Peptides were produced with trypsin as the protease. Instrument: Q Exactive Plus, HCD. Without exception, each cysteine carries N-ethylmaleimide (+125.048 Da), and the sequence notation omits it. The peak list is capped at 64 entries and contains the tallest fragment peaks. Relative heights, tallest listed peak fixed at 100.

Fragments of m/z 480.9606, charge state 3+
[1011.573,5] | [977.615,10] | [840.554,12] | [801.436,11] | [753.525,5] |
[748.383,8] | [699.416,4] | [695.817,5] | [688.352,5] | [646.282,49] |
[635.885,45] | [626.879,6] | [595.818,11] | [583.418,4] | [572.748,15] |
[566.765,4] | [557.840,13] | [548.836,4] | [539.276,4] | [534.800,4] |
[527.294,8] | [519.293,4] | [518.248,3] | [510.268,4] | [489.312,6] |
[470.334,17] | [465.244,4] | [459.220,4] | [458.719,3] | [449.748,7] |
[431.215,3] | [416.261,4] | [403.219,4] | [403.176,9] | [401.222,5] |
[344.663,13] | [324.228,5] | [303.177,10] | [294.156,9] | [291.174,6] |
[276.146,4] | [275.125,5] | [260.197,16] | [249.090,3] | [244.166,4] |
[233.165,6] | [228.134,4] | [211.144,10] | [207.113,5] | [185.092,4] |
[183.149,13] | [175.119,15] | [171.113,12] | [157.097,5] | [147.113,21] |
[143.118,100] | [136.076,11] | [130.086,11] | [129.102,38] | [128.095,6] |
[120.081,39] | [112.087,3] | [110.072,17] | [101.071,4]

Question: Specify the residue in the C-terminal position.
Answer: The residue is lysine (K).

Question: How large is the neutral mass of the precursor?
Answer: 1439.860 Da, the result of (m/z minus 1.00728) times 3.

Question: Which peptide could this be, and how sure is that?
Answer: GIGVHHSGILPILK (high, 98%)

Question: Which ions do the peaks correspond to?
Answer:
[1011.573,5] ? | [977.615,10] y9+ | [840.554,12] y8+ | [801.436,11] ? | [753.525,5] y7+ |
[748.383,8] ? | [699.416,4] ? | [695.817,5] ? | [688.352,5] b7+ | [646.282,49] ? |
[635.885,45] y12++ | [626.879,6] y12-H2O++ | [595.818,11] ? | [583.418,4] y5+ | [572.748,15] ? |
[566.765,4] ? | [557.840,13] y10++ | [548.836,4] y10-H2O++ | [539.276,4] ? | [534.800,4] b11++ |
[527.294,8] ? | [519.293,4] ? | [518.248,3] ? | [510.268,4] ? | [489.312,6] y9++ |
[470.334,17] y4+ | [465.244,4] ? | [459.220,4] ? | [458.719,3] ? | [449.748,7] ? |
[431.215,3] internal GVHH | [416.261,4] ? | [403.219,4] ? | [403.176,9] ? | [401.222,5] ? |
[344.663,13] ? | [324.228,5] internal ILP | [303.177,10] ? | [294.156,9] internal GVH | [291.174,6] ? |
[276.146,4] ? | [275.125,5] internal HH | [260.197,16] y2+ | [249.090,3] ? | [244.166,4] ? |
[233.165,6] ? | [228.134,4] b3+ | [211.144,10] internal LP | [207.113,5] ? | [185.092,4] ? |
[183.149,13] internal LP-CO | [175.119,15] ? | [171.113,12] b2+ | [157.097,5] internal GV | [147.113,21] y1+ |
[143.118,100] a2+ | [136.076,11] ? | [130.086,11] y1-NH3+ | [129.102,38] y1-H2O+ | [128.095,6] ? |
[120.081,39] ? | [112.087,3] ? | [110.072,17] imm. H | [101.071,4] ?

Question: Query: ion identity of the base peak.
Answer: The ion a2+ gives the peak at m/z 143.118; it corresponds to the first 2 residues (GI), charge 1+, minus CO.

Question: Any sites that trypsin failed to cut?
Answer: Zero missed sites.

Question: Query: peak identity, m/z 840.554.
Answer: The signal at m/z 840.554 is annotated y8+: the last 8 residues (SGILPILK), charge 1+.